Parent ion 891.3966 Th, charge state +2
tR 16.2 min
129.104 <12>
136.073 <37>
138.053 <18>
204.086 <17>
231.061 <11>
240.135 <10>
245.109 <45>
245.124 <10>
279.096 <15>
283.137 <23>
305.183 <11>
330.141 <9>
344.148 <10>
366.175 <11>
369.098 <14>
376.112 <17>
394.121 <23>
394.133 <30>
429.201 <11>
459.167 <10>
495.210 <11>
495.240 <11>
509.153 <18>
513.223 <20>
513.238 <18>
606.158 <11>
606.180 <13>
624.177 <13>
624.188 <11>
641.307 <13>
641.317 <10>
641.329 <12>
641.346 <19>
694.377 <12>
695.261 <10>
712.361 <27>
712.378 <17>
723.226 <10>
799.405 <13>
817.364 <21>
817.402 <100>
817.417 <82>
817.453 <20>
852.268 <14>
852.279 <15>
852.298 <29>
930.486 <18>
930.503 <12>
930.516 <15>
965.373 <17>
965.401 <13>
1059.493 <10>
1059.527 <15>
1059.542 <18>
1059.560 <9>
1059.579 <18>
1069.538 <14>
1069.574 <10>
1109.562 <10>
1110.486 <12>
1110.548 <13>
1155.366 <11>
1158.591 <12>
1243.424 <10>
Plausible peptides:
1. DDYDDVEIPANTEKAS, secure, 99%
Precursor mass error: +8.3 ppm
Explained intensity: 37%
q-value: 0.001
What each peak is: 305.183 is y3, 817.402 is y8, 930.486 is y9, 1059.527 is y10, 1158.591 is y11, 231.061 is b2, 394.121 is b3, 509.153 is b4, 624.177 is b5, 852.298 is b7, 965.373 is b8, 799.405 is y8-H2O, 376.112 is b3-H2O, 606.158 is b5-H2O, 283.137 is internal-PAN, 344.148 is internal-DVE, 459.167 is internal-DDVE, 513.223 is internal-PANTE, 641.329 is internal-PANTEK, 136.073 is immonium Y

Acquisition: Source organism: Homo sapiens. Sample details: run type: fraction series; strain: IHW09031; material: HLA-homozygous B lymphoblastoid cells; medium: RPMI with 15% fetal bovine serum and sodium pyruvate; extract: HLA-DQ-bound peptides (SPVL3 antibody affinity eluate); fraction: RP-HPLC fraction 18. These peptides were analyzed without prior protease digestion. Recorded on TripleTOF 5600.